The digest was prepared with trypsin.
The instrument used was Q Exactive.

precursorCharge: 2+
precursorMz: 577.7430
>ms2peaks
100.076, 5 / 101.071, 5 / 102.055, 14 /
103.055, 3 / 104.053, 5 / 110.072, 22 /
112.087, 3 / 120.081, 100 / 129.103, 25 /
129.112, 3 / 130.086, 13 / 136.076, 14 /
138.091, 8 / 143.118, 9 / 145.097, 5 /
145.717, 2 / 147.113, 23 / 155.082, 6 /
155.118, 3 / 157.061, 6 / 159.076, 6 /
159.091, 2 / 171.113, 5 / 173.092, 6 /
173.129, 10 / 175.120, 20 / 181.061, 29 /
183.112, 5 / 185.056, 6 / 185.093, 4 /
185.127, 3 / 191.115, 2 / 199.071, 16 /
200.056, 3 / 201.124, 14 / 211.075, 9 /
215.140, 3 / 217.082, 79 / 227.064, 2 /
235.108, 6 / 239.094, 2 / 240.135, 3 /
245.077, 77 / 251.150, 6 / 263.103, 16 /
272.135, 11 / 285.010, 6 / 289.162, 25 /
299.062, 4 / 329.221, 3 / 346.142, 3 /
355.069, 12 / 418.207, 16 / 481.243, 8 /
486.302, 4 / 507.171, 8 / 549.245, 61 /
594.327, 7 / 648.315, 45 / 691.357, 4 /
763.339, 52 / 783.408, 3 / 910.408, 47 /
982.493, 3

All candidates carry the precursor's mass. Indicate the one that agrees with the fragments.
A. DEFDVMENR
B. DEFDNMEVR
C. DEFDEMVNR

Best fit: A
A count of matched b and y ions gives 9 for A, 6 for B and 7 for C.

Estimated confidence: high
Fragment annotation:
ion	m/z
immonium E	102.06
immonium M	104.05
immonium R-17	112.09
immonium F	120.08
y1	175.12
a2	217.08
b2-18	227.06
int. FD-28	235.11
b2	245.08
int. FD	263.10
y2-17	272.14
y2	289.16
int. DVM	346.14
y3	418.21
b4	507.17
y4	549.25
y5	648.32
y6	763.34
y7	910.41